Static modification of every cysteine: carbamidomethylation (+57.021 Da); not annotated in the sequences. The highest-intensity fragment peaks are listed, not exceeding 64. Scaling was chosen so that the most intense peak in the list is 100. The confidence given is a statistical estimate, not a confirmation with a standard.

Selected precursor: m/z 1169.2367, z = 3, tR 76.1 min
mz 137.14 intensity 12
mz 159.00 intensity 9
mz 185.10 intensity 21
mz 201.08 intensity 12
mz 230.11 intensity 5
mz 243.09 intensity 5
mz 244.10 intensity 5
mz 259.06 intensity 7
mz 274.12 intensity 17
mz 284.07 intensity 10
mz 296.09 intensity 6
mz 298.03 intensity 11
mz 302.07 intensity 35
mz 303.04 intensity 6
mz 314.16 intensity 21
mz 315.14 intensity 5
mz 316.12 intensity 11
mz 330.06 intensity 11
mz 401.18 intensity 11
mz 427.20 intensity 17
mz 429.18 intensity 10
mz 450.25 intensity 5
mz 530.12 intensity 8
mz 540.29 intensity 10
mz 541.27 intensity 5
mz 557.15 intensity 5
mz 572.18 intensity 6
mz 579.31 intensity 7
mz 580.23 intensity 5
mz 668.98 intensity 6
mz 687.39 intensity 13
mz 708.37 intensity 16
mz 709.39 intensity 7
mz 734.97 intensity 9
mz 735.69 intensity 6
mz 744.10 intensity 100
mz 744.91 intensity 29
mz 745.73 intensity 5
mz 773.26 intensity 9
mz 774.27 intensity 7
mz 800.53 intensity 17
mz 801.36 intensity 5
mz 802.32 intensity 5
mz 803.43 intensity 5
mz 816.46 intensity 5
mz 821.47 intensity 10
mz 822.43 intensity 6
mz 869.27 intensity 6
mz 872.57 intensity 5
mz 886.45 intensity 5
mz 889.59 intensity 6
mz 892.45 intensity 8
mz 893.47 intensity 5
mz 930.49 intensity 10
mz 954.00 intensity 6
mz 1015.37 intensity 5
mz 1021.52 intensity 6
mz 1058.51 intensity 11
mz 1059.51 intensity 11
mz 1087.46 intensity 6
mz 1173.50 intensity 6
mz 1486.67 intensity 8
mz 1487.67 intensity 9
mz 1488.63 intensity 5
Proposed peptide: DWVENELEALK[+8.0142]LEAEEIPSEDQNEFLLER[+10.0083] (prob. 99%)
Calculated monoisotopic mass: 3504.6903 Da; Intensity explained: 60%; Bond coverage: 19 of 28; Protein: Fatty acid synthase subunit alpha (FAS2, P19097); Protein positions: 1461-1489; Observed mass: 3504.688 Da; Residues the ladder does not order: D1-W2, N5-E6, A9-E15, S19-E20
Peak annotations: 159.00: Imm-W, 185.10: y_1, 201.08: b_3^2, 274.12: a_2, 284.07: b_2-18, 296.09: y_2-18, 302.07: b_2, 314.16: y_2, 401.18: b_3, 427.20: y_3, 530.12: b_4, 540.29: y_4, 687.39: y_5, 744.10: y_12^2, 773.26: b_6, 800.53: y_13^2, 816.46: y_6, 869.27: b_7-17, 886.45: b_7, 889.59: b_15^2, 930.49: y_7, 954.00: b_16^2, 1015.37: b_8, 1058.51: y_8, 1059.51: b_18^2, 1173.50: y_9, 1486.67: y_12, 1487.67: y_12+i

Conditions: Species: Saccharomyces cerevisiae. Sample details: material: chromatin fraction. Protease: trypsin. The peptide ions were fragmented by HCD; the mass spectrometer was Orbitrap Fusion. The fragment scans are low resolution (about ±0.5 m/z).